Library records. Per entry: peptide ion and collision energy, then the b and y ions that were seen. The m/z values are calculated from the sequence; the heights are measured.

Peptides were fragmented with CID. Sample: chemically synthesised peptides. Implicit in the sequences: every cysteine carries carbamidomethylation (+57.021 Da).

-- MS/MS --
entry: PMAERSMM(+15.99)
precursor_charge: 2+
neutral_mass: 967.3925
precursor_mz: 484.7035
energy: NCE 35
Peak m/z  I         Annotation
-----------------------------
166.053   80        y1
229.101   220       b2
297.094   20        y2
300.138   60        b3
336.660   20        b6^2
384.126   20        y3
402.181   60        b7^2
429.180   50        b4
436.177   30        y7^2
540.227   80        y4
585.281   40        b5
669.269   150       y5
672.313   30        b6
740.307   999       y6
803.354   190       b7
871.347   220       y7

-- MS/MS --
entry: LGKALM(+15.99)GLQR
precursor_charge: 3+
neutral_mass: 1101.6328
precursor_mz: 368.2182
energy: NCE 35
Peak m/z  I         Annotation
-----------------------------
171.113   20        b2
303.178   90        y2
310.663   40        y5^2
315.686   70        b6^2
400.739   20        b8^2
416.262   20        y3
466.771   70        y8^2
473.283   180       y4
483.329   20        b5
495.282   999       y9^2
687.386   10        b7

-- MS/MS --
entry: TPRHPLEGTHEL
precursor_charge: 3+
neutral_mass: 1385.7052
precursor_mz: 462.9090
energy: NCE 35
Peak m/z  I         Annotation
-----------------------------
246.638   20        b4^2
261.145   10        y2
295.164   40        b5^2
351.706   100       b6^2
355.209   20        b3
398.203   30        y3
416.227   60        b7^2
444.738   30        b8^2
448.230   999       y8^2
492.268   340       b4
495.262   20        b9^2
499.251   10        y4
556.273   70        y5
563.791   260       b10^2
594.810   10        y10^2
628.313   60        b11^2
643.336   10        y11^2
685.315   170       y6
798.399   20        y7

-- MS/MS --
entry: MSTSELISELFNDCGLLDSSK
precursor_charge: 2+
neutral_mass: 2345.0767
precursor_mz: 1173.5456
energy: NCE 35
Peak m/z  I         Annotation
-----------------------------
436.204   90        y4
536.202   30        b5
549.288   120       y5
554.751   10        y10^2
649.286   80        b6
662.372   30        y6
719.393   90        y7
762.370   110       b7
792.864   20        y14^2
849.402   100       b8
879.424   200       y8
905.948   50        y16^2
970.469   20        y17^2
978.445   170       b9
994.451   190       y9
1013.986  50        y18^2
1064.509  60        y19^2
1091.529  220       b10
1108.025  60        y20^2
1108.494  609       y10
1238.597  210       b11
1255.562  719       y11
1352.640  50        b12
1368.646  779       y12
1467.667  100       b13
1497.689  679       y13
1584.721  999       y14
1627.698  70        b14
1684.719  20        b15
1697.805  400       y15
1797.803  110       b16
1810.889  160       y16
1910.887  110       b17
1939.932  30        y17

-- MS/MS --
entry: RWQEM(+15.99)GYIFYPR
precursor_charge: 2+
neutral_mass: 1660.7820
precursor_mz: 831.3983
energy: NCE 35
Peak m/z  I         Annotation
-----------------------------
582.303   111       y4
600.289   999       b4
695.388   111       y5
744.342   444       b11^2
753.348   222       y11^2
804.346   222       b6
915.472   111       y7
967.409   111       b7
1062.508  555       y8
1080.493  222       b8
1227.562  333       b9
1390.625  555       b10
1505.688  333       y11

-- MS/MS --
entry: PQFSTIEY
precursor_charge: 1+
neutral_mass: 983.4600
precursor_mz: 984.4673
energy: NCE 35
Peak m/z  I         Annotation
-----------------------------
373.187   500       b3
460.219   267       b4
525.255   290       y4
561.267   197       b5
612.288   46        y5
674.351   871       b6
759.356   197       y6
803.393   999       b7
887.415   23        y7

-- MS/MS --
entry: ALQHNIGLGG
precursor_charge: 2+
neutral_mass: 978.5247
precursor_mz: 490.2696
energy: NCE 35
Peak m/z  I         Annotation
-----------------------------
185.128   40        b2
246.145   100       y3
303.166   170       y4
313.187   20        b3
367.701   120       b7^2
398.209   100       y8^2
416.250   210       y5
424.243   999       b8^2
450.246   70        b4
452.754   939       b9^2
454.751   120       y9^2
530.293   40        y6
564.289   80        b5
667.352   70        y7
677.373   589       b6
734.394   460       b7
795.411   150       y8
847.478   989       b8

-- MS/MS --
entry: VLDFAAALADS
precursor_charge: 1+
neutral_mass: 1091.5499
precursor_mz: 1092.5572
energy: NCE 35
Peak m/z  I         Annotation
-----------------------------
405.198   10        y4
476.235   40        y5
546.292   20        b5
547.272   40        y6
617.329   90        b6
618.309   20        y7
688.366   440       b7
765.378   20        y8
801.451   859       b8
872.488   999       b9
880.405   20        y9
987.515   779       b10

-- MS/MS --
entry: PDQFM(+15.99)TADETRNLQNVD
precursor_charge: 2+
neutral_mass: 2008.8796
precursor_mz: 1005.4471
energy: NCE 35
Peak m/z  I         Annotation
-----------------------------
341.146   40        b3
475.215   30        y4
488.214   20        b4
635.249   40        b5
654.780   20        b11^2
702.342   10        y6
711.801   10        b12^2
736.297   20        b6
768.343   40        b13^2
807.334   40        b7
832.373   180       b14^2
858.443   150       y7
889.394   529       b15^2
899.407   40        y15^2
922.361   200       b8
938.928   999       b16^2
956.921   30        y16^2
959.490   120       y8
1051.404  40        b9
1088.533  140       y9
1152.451  20        b10
1203.560  130       y10
1274.597  90        y11
1308.552  80        b11
1375.645  110       y12
1422.595  50        b12
1522.680  50        y13
1535.679  140       b13
1663.738  50        b14
1669.749  30        y14

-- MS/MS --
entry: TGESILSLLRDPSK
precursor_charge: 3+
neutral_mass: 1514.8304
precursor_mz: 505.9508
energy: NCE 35
Peak m/z  I         Annotation
-----------------------------
159.076   110       b2
234.145   10        y2
288.119   120       b3
331.198   529       y3
358.208   20        y6^2
375.151   60        b4
414.751   40        y7^2
458.267   130       y8^2
488.235   110       b5
514.809   190       y9^2
535.814   20        b10^2
571.351   230       y10^2
593.327   380       b11^2
601.319   40        b6
602.326   20        y5
614.867   969       y11^2
679.388   999       y12^2
688.351   20        b7
707.899   310       y13^2
801.435   30        b8
1028.610  10        y9

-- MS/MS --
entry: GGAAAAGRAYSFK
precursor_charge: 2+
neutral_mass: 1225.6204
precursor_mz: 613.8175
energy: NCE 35
Peak m/z  I         Annotation
-----------------------------
186.087   70        b3
257.124   160       b4
294.181   220       y2
328.162   250       b5
381.213   460       y3
399.199   120       b6
414.722   40        y7^2
423.714   30        b10^2
450.240   140       y8^2
456.220   30        b7
467.230   60        b11^2
485.759   440       y9^2
521.277   490       y10^2
540.765   30        b12^2
544.277   190       y4
556.796   370       y11^2
585.307   150       y12^2
683.358   210       b9
771.415   140       y6
828.436   979       y7
846.422   849       b10
899.473   969       y8
933.454   809       b11
970.510   669       y9
1041.548  110       y10
1080.522  999       b12

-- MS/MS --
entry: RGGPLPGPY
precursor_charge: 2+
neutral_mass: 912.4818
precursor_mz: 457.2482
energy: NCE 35
Peak m/z  I         Annotation
-----------------------------
279.134   120       y2
336.155   10        y3
366.711   40        b8^2
433.208   969       y4
481.288   999       b5
578.341   20        b6
635.362   130       b7